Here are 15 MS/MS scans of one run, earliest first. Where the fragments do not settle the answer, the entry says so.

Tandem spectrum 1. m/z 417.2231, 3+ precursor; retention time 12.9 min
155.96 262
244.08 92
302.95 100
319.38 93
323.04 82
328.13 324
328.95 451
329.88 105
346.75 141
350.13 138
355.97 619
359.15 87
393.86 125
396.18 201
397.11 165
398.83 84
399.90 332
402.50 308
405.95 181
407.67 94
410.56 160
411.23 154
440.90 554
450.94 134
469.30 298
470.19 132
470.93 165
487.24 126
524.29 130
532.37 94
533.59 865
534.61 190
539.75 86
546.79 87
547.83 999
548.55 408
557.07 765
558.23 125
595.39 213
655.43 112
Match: ALK[Carbamidomethyl]GPAPAHGHH (tentative, 55%); alternatively [Carbamidomethyl]-ALKGPAPAHGHH (doubtful, 10%)
What each peak is (first sequence):
ion	m/z
y1	155.96
y3	350.13
y4	487.24
y6	655.43
y6(2+)	328.13
y9(2+)	440.90
y10(2+)	533.59
y10(3+)	355.97
b5	524.29
b6	595.39
b7(2+)	346.75
b9(2+)	450.94
b11(2+)	547.83

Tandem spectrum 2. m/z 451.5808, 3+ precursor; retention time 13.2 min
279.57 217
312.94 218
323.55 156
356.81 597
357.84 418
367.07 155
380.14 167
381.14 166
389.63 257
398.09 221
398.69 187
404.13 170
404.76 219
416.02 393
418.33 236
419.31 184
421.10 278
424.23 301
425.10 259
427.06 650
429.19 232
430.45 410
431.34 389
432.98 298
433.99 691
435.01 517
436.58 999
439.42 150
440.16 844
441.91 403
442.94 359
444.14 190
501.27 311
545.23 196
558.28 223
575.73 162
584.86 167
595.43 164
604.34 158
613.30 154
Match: KTH[Carbamidomethyl]VTNNPGTVK (doubtful, 15%); alternatively K[Carbamidomethyl]THVTNNPGTVK (doubtful, 10%); alternatively KTHVTNNPGTVK[Carbamidomethyl] (doubtful, 5%); alternatively [Carbamidomethyl]-KTHVTNNPGTVK (doubtful, 5%)
What each peak is (first sequence):
ion	m/z
y4	404.13
y5	501.27
y8(2+)	416.02
b3	424.23
b5(2+)	312.94
b7(2+)	427.06

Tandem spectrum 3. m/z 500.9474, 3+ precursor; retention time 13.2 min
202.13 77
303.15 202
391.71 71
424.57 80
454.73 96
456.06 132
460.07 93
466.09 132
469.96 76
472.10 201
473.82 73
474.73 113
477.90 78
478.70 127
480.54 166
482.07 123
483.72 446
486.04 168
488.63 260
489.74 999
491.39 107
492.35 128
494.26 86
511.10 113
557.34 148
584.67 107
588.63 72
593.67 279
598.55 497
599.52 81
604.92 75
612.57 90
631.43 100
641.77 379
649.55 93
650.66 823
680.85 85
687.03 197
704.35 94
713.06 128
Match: SNNFQKPKPAK[Carbamidomethyl]GK (leaning, 65%)
What each peak is:
ion	m/z
y5	557.34
y7(2+)	391.71
y8(2+)	456.06
y10(2+)	593.67
y11(2+)	650.66
b2	202.13
b11(2+)	649.55

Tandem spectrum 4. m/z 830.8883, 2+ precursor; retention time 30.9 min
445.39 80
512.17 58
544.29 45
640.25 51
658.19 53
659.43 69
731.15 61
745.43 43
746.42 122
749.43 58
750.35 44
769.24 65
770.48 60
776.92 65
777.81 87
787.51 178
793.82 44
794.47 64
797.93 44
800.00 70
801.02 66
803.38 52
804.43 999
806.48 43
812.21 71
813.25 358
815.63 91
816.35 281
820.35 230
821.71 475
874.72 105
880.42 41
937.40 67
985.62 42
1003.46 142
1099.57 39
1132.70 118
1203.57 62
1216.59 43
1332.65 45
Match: QAEEAEEQSN[Deamidated]VNLAK (fairly confident, 95%)
PTMs: deamidation on N10; Calculated mass: 1659.7588 Da; Explained intensity: 36%; Backbone bonds with an ion: 9 of 14; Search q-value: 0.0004; Residues the ladder does not order: Q1-E3, N12-K15
What each peak is:
ion	m/z
y4	445.39
y5	544.29
y6	659.43
y7	746.42
y8	874.72
y9	1003.46
y10	1132.70
y11	1203.57
y12	1332.65
b7	787.51
b11	1216.59
b5-NH3	512.17
b6-H2O	640.25
b7-H2O	769.24
b10-H2O	1099.57
prec-H2O(2+)	821.71

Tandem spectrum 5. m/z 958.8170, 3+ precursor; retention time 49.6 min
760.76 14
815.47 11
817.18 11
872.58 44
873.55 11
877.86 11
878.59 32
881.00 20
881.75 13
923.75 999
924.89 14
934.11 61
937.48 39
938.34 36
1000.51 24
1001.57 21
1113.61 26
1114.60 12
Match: AGIPKEEVKEVYM[Oxidation]GNVIQGGEGQAPTR with an M+1 precursor (doubtful, 35%); alternatively AGIPKEEVKEVYM[Oxidation]GNVIQ[Deamidated]GGEGQAPTR (doubtful, 10%); alternatively AGIPKEEVKEVYM[Oxidation]GN[Deamidated]VIQGGEGQAPTR (doubtful, 5%)
What each peak is (first sequence):
ion	m/z
y10	1000.51
y11	1113.61
b16(2+)	881.00
b17(2+)	937.48
y11 M+1	1114.60

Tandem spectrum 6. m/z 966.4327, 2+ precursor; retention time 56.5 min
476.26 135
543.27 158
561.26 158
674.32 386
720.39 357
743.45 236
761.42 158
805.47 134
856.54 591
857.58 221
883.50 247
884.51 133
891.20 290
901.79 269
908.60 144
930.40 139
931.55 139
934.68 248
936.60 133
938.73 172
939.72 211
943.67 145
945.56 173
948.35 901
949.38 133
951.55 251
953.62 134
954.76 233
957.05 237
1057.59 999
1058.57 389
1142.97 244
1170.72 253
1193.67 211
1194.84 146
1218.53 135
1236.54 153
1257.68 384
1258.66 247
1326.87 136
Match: [Carbamyl]-STNTDLSLSSYDEGQGSK (doubtful, 30%)
What each peak is:
ion	m/z
y5	476.26
y7	720.39
y8	883.50
y10	1057.59
y11	1170.72
y12	1257.68
y14(2+)	743.45
y17(2+)	901.79
b9-NH3	945.56
y8 M+1	884.51
y10 M+1	1058.57
y12 M+1	1258.66

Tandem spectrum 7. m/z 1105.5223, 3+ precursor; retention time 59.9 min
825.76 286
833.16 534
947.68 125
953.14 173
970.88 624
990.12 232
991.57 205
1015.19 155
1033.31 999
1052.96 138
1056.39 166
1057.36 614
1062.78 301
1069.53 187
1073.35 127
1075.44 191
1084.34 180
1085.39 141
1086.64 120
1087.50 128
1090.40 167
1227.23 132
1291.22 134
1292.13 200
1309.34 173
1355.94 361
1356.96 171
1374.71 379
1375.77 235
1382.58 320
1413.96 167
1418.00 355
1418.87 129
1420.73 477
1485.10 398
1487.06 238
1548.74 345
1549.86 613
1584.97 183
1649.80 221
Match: SALAHALQSSRHDC[Carbamidomethyl]DLLREQYEEEQEAK with an M+1 precursor (doubtful, 15%); alternatively SALAHALQSSRHDC[Carbamidomethyl]DLLREQ[Deamidated]YEEEQEAK (doubtful, 10%); alternatively SALAHALQ[Deamidated]SSRHDC[Carbamidomethyl]DLLREQYEEEQEAK (doubtful, 5%)
What each peak is (first sequence):
ion	m/z
y13(2+)	833.16
y15(2+)	970.88
y22(2+)	1382.58
y23(2+)	1418.00
y25(3+)	1015.19
b13	1374.71
b15	1649.80
b15(2+)	825.76
b22(2+)	1291.22
b23(2+)	1355.94
b25(3+)	990.12
b26(2+)	1548.74
y17-H2O(2+)	1087.50
b13 M+1	1375.77

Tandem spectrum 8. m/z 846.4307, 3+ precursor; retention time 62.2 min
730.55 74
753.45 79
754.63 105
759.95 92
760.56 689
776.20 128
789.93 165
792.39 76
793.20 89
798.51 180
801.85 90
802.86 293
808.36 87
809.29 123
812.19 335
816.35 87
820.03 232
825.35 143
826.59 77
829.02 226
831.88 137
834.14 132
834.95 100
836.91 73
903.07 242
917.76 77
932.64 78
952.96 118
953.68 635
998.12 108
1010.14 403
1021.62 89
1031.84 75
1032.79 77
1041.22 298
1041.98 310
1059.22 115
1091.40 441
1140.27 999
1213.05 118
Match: SGNPYITLSSQDINN[Deamidated]KWDTVRK (tentative, 40%); alternatively SGNPYITLSSQDIN[Deamidated]NKWDTVRK (doubtful, 25%); alternatively SGNPYITLSSQ[Deamidated]DINNKWDTVRK (doubtful, 15%); alternatively SGNPYITLSSQDINNKWDTVR[Deamidated]K (doubtful, 5%)
What each peak is (first sequence):
ion	m/z
y7	932.64
y13(2+)	802.86
y15(2+)	903.07
y16(2+)	953.68
y17(2+)	1010.14
y18(2+)	1091.40
y19(2+)	1140.27
y19(3+)	760.56

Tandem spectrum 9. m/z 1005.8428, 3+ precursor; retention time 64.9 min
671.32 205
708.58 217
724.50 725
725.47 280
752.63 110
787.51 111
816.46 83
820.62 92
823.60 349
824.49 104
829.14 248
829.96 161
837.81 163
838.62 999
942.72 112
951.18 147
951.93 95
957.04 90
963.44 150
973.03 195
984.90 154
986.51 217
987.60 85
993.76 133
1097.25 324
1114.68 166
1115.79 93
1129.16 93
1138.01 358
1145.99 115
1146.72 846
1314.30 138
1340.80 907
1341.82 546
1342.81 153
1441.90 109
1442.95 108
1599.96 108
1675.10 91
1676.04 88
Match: KFIWTN[Deamidated]HKFNVSATPEQYVPYSTTR (doubtful, 30%); alternatively KFIWTNHKFN[Deamidated]VSATPEQYVPYSTTR (doubtful, 20%); alternatively KFIWTNHKFNVSATPEQ[Deamidated]YVPYSTTR (doubtful, 20%); alternatively KFIWTNHKFNVSATPEQYVPYSTTR with an M+1 precursor (doubtful, 5%)
What each peak is (first sequence):
ion	m/z
y6	724.50
y7	823.60
y8	986.51
y9	1114.68
y11	1340.80
y12	1441.90
y14	1599.96
y22(2+)	1314.30
y24(3+)	963.44
b12(2+)	752.63
b14(2+)	838.62
b16(2+)	951.93
b18(2+)	1097.25
b19(2+)	1146.72
b16-H2O(2+)	942.72
y6 M+1	725.47
y7 M+1	824.49
y8 M+1	987.60
y9 M+1	1115.79
y11 M+1	1341.82
y12 M+1	1442.95

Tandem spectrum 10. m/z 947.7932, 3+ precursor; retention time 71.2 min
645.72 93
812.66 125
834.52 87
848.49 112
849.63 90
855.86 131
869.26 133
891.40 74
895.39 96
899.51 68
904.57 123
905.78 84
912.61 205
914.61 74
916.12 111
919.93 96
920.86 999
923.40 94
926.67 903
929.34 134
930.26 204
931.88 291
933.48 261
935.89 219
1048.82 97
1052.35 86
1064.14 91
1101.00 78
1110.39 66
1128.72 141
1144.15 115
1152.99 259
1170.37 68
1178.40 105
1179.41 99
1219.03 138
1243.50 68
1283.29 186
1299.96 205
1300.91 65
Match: EFEMSNLQSKIEDEQ[Deamidated]ALGM[Oxidation]QLQKK (doubtful, 30%); alternatively EFEMSN[Deamidated]LQSKIEDEQALGM[Oxidation]QLQKK (doubtful, 15%); alternatively EFEMSNLQSKIEDEQALGM[Oxidation]QLQ[Deamidated]KK (doubtful, 10%); alternatively EFEMSNLQSKIEDEQALGM[Oxidation]Q[Deamidated]LQKK (doubtful, 10%)
What each peak is (first sequence):
ion	m/z
y7	848.49
y20(2+)	1152.99
y21(2+)	1219.03
y22(2+)	1283.29
y22(3+)	855.86
y16(2+) or b16-H2O(2+)	931.88

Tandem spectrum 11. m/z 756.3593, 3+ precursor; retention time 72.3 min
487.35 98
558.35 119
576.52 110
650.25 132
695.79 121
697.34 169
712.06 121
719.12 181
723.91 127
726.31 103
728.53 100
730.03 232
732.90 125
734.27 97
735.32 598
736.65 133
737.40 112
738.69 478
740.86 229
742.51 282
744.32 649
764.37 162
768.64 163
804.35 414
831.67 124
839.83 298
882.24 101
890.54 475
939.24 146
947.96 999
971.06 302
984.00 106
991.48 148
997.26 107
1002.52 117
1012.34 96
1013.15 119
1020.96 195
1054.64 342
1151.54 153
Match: THFFLNAGN[Deamidated]LC[Carbamidomethyl]NLNYGEGPK (tentative, 40%); alternatively THFFLNAGNLC[Carbamidomethyl]NLNYGEGPK with an M+1 precursor (doubtful, 20%); alternatively THFFLN[Deamidated]AGNLC[Carbamidomethyl]NLNYGEGPK (doubtful, 15%); alternatively THFFLNAGNLC[Carbamidomethyl]N[Deamidated]LNYGEGPK (doubtful, 5%)
What each peak is (first sequence):
ion	m/z
y5	487.35
y6	650.25
y7	764.37
y9	991.48
y10	1151.54
y10(2+)	576.52
y13(2+)	719.12
b12(2+)	695.79
b17(2+)	984.00
b18(2+)	1012.34

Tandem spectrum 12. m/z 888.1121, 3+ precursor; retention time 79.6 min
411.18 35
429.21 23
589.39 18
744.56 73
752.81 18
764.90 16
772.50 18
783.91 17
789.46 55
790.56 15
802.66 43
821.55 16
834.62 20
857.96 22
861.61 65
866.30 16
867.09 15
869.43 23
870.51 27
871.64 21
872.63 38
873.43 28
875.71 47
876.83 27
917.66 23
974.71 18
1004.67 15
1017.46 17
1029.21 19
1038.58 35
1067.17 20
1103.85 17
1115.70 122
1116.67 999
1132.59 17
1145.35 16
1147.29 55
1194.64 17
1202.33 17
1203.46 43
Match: [Carbamidomethyl]-AELSEGKC[Carbamidomethyl]AELEEELKTVTNNLK (doubtful, 30%); alternatively AELSEGK[Carbamidomethyl]C[Carbamidomethyl]AELEEELKTVTNNLK (doubtful, 25%); alternatively AE[Carbamidomethyl]LSEGKC[Carbamidomethyl]AELEEELKTVTNNLK (doubtful, 5%); alternatively AELSEGKC[Carbamidomethyl]AE[Carbamidomethyl]LEEELKTVTNNLK (doubtful, 5%)
What each peak is (first sequence):
ion	m/z
y7	789.46
y8	917.66
y18(2+)	1038.58
y21(2+)	1203.46
y21(3+)	802.66
b10-NH3	1115.70
y7 M+1	790.56

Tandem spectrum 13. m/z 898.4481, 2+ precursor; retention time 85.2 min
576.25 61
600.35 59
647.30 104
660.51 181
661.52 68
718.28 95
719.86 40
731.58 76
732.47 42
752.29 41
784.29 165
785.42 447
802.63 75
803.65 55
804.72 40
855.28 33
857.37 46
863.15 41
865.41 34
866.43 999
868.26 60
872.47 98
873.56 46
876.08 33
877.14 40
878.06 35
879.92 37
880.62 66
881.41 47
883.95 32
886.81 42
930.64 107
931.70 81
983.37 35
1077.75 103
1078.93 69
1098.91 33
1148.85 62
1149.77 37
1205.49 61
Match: [Carbamyl]-ADAEM[Oxidation]AAFGAAAPFLRK (fairly confident, 85%)
PTMs: carbamylation on the N-terminus and oxidation on M5; Calculated mass: 1794.8723 Da; Explained intensity: 54%; Backbone bonds with an ion: 7 of 16; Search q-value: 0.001; Residues the ladder does not order: A1-D2, A3-A6, G9-A10, P13-K17
What each peak is:
ion	m/z
y5	660.51
y6	731.58
y7	802.63
y9	930.64
y10	1077.75
y11	1148.85
y15(2+)	784.29
b8	866.43
y5 M+1	661.52
y6 M+1	732.47
y9 M+1	931.70
y10 M+1	1078.93
y11 M+1	1149.77

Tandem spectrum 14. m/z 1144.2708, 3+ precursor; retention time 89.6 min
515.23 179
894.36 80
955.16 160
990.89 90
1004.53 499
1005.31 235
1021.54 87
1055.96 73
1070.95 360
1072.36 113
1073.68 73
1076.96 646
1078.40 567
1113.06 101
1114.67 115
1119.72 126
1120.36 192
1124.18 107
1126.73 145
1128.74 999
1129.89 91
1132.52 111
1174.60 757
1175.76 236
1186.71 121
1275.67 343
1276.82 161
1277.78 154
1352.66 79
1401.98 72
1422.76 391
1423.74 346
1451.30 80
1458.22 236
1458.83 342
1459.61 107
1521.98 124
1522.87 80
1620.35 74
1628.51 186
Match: IHKLVIANALIEDEGEYVFTPDAYNVPLSAK with an M+1 precursor (tentative, 60%)
What each peak is:
ion	m/z
y5	515.23
y11	1174.60
y12	1275.67
y13	1422.76
y14	1521.98
b10	1073.68
b11	1186.71
b17(2+)	955.16
b18(2+)	1004.53
b19(2+)	1078.40
b20(2+)	1128.74
b26(2+)	1458.22
b20-H2O(2+)	1119.72
y11 M+1	1175.76
y12 M+1	1276.82
y13 M+1	1423.74
y14 M+1	1522.87

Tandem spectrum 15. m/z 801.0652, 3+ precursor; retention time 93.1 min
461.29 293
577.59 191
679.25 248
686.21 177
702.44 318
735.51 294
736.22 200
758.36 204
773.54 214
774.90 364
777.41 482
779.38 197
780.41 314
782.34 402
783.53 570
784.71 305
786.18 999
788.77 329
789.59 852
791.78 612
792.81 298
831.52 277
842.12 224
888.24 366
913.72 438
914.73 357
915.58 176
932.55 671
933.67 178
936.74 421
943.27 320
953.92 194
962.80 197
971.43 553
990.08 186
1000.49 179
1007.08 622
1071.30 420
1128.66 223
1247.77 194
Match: [Carbamidomethyl]-ENKNLQQEISDLTEQIAEGGK (doubtful, 15%); alternatively ENK[Carbamidomethyl]NLQQEISDLTEQIAEGGK (doubtful, 10%)
What each peak is (first sequence):
ion	m/z
y5	461.29
y7	702.44
y8	831.52
y9	932.55
y12	1247.77
b11(2+)	679.25
b12(2+)	735.51
b13(2+)	786.18
b16(2+)	971.43
b18(2+)	1071.30
y9 M+1	933.67

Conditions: The specimen is from Mus musculus. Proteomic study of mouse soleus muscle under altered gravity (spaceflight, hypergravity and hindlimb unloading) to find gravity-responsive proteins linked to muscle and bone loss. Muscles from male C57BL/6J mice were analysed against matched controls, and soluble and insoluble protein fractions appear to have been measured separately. Proteins were proteolysed with trypsin. MS instrument: LTQ Orbitrap Elite | fragmentation: CID. Expect fragment mass errors of up to 0.5 m/z.